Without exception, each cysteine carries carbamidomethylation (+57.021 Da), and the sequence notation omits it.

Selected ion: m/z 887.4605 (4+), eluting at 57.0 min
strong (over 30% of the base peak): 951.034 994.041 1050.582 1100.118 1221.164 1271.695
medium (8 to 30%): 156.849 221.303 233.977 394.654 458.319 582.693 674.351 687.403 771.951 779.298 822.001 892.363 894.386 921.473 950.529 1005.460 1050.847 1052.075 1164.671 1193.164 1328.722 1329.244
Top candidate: AMMQDMAILTGGQVISEEVGLKLENTTLDLLGR
Estimated probability: 0.90
Modifications: none
Molecular formula: C151H260N40O51S3
Precursor mass error: -0.4 ppm
Cleavages seen: 9 of 32
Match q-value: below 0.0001
Protein match: Chaperonin GroEL (groL2, A0A0D8FWT3)
Position in protein: 285-317
Observed mass: 3545.813 Da
Residues whose order the peaks leave open: A1-A7, G11-Q13, E17-V19, G20-R33
Peak annotations: y14 2+ (771.951); b7 (779.298); b8 (892.363); y17 2+ (950.529); y17 2+ 13C (951.034); y18 2+ (994.041); b9 (1005.460); y19 2+ (1050.582); y20 2+ (1100.118); y23 2+ (1221.164); y24 2+ (1271.695)

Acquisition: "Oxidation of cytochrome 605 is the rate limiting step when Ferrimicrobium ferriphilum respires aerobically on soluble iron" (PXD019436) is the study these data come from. Organism: Ferrimicrobium acidiphilum DSM 19497. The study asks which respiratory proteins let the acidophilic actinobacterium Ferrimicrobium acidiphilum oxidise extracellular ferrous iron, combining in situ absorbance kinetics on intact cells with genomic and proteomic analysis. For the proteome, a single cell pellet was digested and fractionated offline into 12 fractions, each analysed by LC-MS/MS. Recorded for this sample: strain: DSM 19497; material: cells. The enzyme used for digestion was trypsin. MS/MS on Orbitrap Fusion, fragmentation by HCD.